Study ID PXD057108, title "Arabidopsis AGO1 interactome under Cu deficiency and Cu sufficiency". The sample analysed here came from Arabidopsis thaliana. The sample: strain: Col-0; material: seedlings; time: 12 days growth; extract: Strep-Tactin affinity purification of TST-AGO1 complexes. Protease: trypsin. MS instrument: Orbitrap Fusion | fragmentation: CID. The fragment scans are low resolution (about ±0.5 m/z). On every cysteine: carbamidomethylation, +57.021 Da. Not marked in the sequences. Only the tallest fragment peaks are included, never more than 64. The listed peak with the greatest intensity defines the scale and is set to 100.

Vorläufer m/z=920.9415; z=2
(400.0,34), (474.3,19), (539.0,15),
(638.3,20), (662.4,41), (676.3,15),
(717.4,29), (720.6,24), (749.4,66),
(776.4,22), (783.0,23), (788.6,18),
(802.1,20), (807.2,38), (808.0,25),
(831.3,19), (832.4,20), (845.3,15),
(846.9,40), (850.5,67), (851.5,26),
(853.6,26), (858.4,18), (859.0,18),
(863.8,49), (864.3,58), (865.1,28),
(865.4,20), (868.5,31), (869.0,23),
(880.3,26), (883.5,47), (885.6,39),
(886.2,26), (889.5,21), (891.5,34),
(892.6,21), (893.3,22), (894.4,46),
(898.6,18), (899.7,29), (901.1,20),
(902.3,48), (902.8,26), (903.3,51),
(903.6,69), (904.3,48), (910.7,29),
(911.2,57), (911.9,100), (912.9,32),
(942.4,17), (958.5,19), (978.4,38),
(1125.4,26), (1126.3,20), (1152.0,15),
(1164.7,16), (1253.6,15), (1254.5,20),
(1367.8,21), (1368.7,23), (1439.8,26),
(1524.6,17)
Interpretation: SSDIANQFQTSNSSLNK
Conf.: secure
Modified residues: none
Theoretical neutral mass: 1839.8599 Da
Intensity explained: 23%
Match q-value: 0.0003
Explained peaks: 662.4 (y6), 749.4 (y7 +S), 850.5 (y8 +T), 978.4 (y9 +Q), 1253.6 (y11 +QF), 1367.8 (y12 +N), 776.4 (y14^2+ +IA), 474.3 (b5), 832.4 (y8-H2O), 911.9 (p-H2O^2+), 851.5 (y8 13C), 1368.7 (y12 13C)